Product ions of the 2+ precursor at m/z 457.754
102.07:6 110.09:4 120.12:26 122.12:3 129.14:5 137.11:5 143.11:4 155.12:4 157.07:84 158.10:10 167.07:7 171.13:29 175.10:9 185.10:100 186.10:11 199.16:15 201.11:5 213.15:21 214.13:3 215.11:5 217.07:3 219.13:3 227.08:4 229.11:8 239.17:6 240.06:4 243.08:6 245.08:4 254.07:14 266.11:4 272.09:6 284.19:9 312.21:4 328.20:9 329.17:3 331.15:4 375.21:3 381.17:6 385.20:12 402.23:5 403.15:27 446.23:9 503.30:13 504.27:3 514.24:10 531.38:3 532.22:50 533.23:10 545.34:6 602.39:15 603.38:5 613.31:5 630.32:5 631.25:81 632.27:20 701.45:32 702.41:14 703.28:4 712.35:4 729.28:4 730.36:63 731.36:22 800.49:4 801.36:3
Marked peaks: 157.07 a2; 185.10 y1 or b2; 254.07 y2-H2O; 266.11 b3-H2O; 272.09 y2; 284.19 b3; 385.20 y3-H2O; 403.15 y3; 514.24 y4-H2O; 532.22 y4; 533.23 y4 M+1; 613.31 y5-H2O; 631.25 y5; 632.27 y5 M+1; 730.36 y6; 731.36 y6 M+1
Plausible peptides: {"ALVVEMSR(+10)": 0.99}
Monoisotopic mass: 913.4931 Da
Matched intensity: 58%
Cleavages seen: 5 of 7
Protein match: RNA-binding protein 14 (RBM14, Q96PK6)
Position in protein: 65-72
Residues the ladder does not order: A1-L2, S7-R8

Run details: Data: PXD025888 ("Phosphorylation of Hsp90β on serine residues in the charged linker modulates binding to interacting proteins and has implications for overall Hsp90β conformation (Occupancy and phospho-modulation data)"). The origin of the sample is Homo sapiens. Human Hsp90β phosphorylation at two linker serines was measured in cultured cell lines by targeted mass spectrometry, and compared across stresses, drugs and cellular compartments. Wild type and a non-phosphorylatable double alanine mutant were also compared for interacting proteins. The measurements were made on Orbitrap Fusion. MS2 resolution: low (0.5 m/z tolerance).